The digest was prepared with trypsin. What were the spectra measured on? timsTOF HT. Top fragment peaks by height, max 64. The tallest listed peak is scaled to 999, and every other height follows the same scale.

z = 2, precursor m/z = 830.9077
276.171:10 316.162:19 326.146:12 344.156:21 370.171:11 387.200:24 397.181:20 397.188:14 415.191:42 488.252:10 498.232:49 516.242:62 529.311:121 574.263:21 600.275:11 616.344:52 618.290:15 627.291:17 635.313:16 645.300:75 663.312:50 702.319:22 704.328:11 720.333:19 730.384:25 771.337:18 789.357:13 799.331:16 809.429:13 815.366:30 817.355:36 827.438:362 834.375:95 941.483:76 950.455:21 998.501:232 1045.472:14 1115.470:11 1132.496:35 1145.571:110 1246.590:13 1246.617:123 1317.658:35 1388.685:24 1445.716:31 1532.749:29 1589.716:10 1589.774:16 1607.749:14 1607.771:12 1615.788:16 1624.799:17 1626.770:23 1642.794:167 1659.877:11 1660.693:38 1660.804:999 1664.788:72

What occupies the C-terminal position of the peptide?
Residue: arginine (R).

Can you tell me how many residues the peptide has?
18 residues long.

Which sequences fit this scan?
  AGSGAATFGNPNSPGVTR: 0.99

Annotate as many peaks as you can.
276.171 (y2+), 316.162 (a5+), 326.146 (b5-H2O+), 344.156 (b5+), 387.200 (a6+), 397.181 (b6-H2O+), 415.191 (b6+), 498.232 (b7-H2O+), 516.242 (b7+), 529.311 (y5+), 616.344 (y6+), 635.313 (a8+), 645.300 (b8-H2O+), 663.312 (b8+), 702.319 (b9-H2O+), 720.333 (b9+), 730.384 (y7+), 809.429 (y8-H2O+), 817.355 (b10-NH3+), 827.438 (y8+), 834.375 (b10+), 941.483 (y9+), 998.501 (y10+), 1045.472 (b12+), 1115.470 (b13-NH3+), 1132.496 (b13+), 1145.571 (y11+), 1246.617 (y12+), 1317.658 (y13+), 1388.685 (y14+), 1445.716 (y15+), 1532.749 (y16+), 1589.774 (y17+), 1660.804 (p+)

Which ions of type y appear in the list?
y2, y5, y6, y7, y8, y9, y10, y11, y12, y13, y14, y15, y16 and y17.

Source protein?
Glutamate-1-semialdehyde 2,1-aminomutase (hemL, A0A3M7LBL9), residues 155 to 172.

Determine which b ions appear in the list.
b5, b6, b7, b8, b9, b10, b12 and b13.

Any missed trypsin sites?
The peptide contains none.